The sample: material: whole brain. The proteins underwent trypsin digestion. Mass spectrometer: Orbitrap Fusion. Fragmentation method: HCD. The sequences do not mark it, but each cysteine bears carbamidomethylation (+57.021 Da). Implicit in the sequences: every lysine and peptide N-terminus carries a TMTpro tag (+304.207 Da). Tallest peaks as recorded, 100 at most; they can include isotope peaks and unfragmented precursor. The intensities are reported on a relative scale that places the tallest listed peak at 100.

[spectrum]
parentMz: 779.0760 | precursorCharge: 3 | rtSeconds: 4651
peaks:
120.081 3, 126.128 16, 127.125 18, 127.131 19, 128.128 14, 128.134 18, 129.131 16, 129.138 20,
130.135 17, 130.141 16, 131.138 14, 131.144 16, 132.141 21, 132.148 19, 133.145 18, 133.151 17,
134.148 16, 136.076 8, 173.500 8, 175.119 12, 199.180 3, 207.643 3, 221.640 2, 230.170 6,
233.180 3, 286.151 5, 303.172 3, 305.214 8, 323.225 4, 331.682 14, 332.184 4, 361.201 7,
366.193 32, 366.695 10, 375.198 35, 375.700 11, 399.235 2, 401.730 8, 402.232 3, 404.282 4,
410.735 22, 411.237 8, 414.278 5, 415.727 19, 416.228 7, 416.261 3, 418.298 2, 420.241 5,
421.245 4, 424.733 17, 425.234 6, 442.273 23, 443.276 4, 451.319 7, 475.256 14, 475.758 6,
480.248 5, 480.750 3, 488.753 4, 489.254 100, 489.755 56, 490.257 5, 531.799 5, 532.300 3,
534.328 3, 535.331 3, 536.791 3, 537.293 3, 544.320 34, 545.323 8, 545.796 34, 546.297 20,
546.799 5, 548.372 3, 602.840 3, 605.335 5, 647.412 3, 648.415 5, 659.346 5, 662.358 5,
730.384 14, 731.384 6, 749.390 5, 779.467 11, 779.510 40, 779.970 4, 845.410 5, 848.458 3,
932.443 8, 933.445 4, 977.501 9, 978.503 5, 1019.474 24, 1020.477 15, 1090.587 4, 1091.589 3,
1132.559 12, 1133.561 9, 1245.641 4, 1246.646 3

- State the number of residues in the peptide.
  19 residues long.

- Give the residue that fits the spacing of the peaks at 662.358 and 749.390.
  Measured gap 87.032 versus residue mass 87.032: a match to serine (S).

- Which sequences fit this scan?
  {"HYGSVELLISSDADGAIQR": "99%"}

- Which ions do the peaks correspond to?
  reporter ion (126.128) | reporter ion (127.125) | reporter ion (127.131) | reporter ion (128.128) | reporter ion (128.134) | reporter ion (129.131) | reporter ion (129.138) | reporter ion (130.135) | reporter ion (130.141) | reporter ion (131.138) | reporter ion (131.144) | reporter ion (132.141) | reporter ion (132.148) | reporter ion (133.145) | reporter ion (133.151) | reporter ion (134.148) | Y immonium (136.076) | y1 (175.119) | b1(2+) (221.640) | y2-NH3 (286.151) | cleaved tag (305.214) | b3(2+) (331.682) | b3(2+) isotope (332.184) | b4-H2O(2+) (366.193) | b4-H2O(2+) isotope (366.695) | b4(2+) (375.198) | b4(2+) isotope (375.700) | y3-NH3 (399.235) | a1 (414.278) | b5-H2O(2+) (415.727) | b5-H2O(2+) isotope (416.228) | y3 (416.261) | b5(2+) (424.733) | b5(2+) isotope (425.234) | b1 (442.273) | b1 isotope (443.276) | b6-H2O(2+) (480.248) | b6-H2O(2+) isotope (480.750) | b6(2+) (489.254) | b6(2+) isotope (489.755) | b6(2+) 2nd isotope (490.257) | b7-H2O(2+) (536.791) | b7-H2O(2+) isotope (537.293) | y5 (544.320) | y5 isotope (545.323) | b7(2+) (545.796) | b7(2+) isotope (546.297) | b7(2+) 2nd isotope (546.799) | b2 (605.335) | y6 (659.346) | b3 (662.358) | y7 (730.384) | y7 isotope (731.384) | b4 (749.390) | y8 (845.410) | b5 (848.458) | y9 (932.443) | y9 isotope (933.445) | b6 (977.501) | b6 isotope (978.503) | y10 (1019.474) | y10 isotope (1020.477) | b7 (1090.587) | b7 isotope (1091.589) | y11 (1132.559) | y11 isotope (1133.561) | y12 (1245.641) | y12 isotope (1246.646)

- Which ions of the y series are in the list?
  y1, y3, y5, y6, y7, y8, y9, y10, y11 and y12.